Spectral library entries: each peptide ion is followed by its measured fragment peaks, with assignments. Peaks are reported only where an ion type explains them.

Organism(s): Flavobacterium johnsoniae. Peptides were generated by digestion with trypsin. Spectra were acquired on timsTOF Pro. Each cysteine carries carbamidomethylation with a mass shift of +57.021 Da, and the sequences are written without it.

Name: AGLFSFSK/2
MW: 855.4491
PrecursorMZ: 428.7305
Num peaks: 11
261.159 5 LF internal
363.201 5 y3-H2O
364.697 5 y6++
381.209 7 y3
468.251 5 y4
495.261 4 LFSF internal
597.310 4 y5-H2O
598.294 2 y5-NH3
615.315 100 y5
728.400 16 y6
785.424 19 y7
ID confidence: near certain, 99%

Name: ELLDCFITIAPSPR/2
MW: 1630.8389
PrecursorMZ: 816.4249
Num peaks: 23
215.138 5 a2
243.132 4 b2
356.222 3 b3
439.234 3 y4-NH3
453.232 10 b4-H2O
456.256 60 y4
522.238 3 CFIT internal
527.294 100 y5
581.317 4 y10++
613.261 7 b5-H2O
631.277 11 b5
640.378 30 y6
741.427 44 y7
750.353 14 a6
760.331 5 b6-H2O
778.347 6 b6
854.506 27 y8
873.428 9 b7-H2O
891.431 20 b7
1001.578 20 y9
1087.546 5 b9-H2O
1161.612 14 y10
1276.641 16 y11
ID confidence: near certain, 99%